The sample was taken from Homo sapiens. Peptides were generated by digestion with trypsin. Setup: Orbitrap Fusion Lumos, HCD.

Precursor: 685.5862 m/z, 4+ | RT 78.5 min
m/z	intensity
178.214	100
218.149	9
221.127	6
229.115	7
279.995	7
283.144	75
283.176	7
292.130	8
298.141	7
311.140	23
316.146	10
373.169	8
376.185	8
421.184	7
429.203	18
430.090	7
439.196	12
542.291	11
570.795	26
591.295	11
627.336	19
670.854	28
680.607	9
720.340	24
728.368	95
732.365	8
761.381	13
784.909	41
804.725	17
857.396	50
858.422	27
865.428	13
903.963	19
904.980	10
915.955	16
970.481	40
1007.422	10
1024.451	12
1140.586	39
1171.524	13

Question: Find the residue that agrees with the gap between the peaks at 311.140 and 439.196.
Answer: Spacing 128.056 -> glutamine (Q), residue mass 128.059.

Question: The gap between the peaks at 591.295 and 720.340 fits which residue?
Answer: They sit 129.045 apart, and that matches glutamate (E) (residue mass 129.043).

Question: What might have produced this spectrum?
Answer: FYQNNK[GG]DFIDSLGLLHEQNMAK [near certain, 99%]

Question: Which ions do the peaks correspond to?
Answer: {"218.149": "y2", "591.295": "y5", "720.340": "y6", "857.396": "y7", "429.203": "y7++", "970.481": "y8", "542.291": "y9++", "1140.586": "y10", "570.795": "y10++", "627.336": "y11++", "670.854": "y12++", "728.368": "y13++", "784.909": "y14++", "915.955": "y16++", "311.140": "b2", "439.196": "b3", "1024.451": "b7", "1171.524": "b8", "421.184": "b3-H2O", "1007.422": "b7-NH3", "283.144": "a2", "292.130": "int YQ", "376.185": "int DFI"}